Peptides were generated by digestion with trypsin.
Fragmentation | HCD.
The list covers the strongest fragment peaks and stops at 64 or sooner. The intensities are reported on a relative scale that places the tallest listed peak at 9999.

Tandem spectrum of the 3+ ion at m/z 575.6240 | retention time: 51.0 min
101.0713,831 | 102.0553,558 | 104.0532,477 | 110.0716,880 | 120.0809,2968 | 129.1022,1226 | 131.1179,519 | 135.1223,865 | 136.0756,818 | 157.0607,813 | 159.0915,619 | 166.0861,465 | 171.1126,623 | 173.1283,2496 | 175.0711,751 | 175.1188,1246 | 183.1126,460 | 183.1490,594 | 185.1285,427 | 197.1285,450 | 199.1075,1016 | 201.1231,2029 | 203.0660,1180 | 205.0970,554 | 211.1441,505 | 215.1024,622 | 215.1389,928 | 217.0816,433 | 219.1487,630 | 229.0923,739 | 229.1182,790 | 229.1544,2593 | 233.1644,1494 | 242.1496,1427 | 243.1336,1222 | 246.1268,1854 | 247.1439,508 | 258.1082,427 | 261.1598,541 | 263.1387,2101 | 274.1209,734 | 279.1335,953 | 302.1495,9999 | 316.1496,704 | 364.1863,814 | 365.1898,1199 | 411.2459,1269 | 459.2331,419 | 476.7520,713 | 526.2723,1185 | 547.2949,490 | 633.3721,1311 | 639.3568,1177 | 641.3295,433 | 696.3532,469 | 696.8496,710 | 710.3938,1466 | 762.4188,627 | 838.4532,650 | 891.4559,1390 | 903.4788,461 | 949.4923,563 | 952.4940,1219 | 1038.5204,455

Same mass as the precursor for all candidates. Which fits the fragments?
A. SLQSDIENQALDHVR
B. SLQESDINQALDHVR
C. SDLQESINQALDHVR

C

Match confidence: very strong, 99%
Explained peaks:
101.07	imm Q
102.06	imm E
110.07	imm H
175.07	a2
175.12	y1
203.07	b2
316.15	b3
411.25	y3
476.75	y8²⁺
526.27	y4
639.36	y5
641.33	y11²⁺
696.35	y12-H2O²⁺
696.85	y12-NH3²⁺
710.39	y6
838.45	y7
952.49	y8